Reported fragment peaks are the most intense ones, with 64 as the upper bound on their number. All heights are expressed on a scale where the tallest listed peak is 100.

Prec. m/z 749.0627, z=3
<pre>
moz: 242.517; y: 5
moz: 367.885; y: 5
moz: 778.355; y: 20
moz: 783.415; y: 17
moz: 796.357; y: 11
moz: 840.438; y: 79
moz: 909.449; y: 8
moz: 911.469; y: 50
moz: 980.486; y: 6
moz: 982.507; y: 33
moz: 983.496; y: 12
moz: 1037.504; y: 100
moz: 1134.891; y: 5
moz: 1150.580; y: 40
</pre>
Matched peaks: {"b10": 1037.504, "y8": 840.438, "y9": 911.469, "b11": 1150.580, "y10": 982.507, "b7-H2O": 778.355, "y7": 783.415, "b7": 796.357, "b8": 909.449, "b9": 980.486}
Potential peptides:
1. (ac)-AEHPAFTLAGLLAAGGTFGFVR (highly likely)
Modified residues: acetylation on the N-terminus
Mass error: -1.3 ppm
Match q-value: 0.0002
Source protein: Transmembrane protein 14 (BJF96_g3171, A0A2J8C972)
Protein's organism: Verticillium dahliae
Precursor neutral mass: 2244.166 Da
Stretches of unproven order: A1-T7, G16-R22

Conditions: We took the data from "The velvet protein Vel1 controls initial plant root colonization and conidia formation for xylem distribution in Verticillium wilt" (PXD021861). Origin (species): Verticillium dahliae JR2. Proteins were subjected to digestion with trypsin. Analysis was carried out on Q Exactive HF. The peak lists were processed by MaxQuant, which moves fragments of known charge to their 1+ m/z.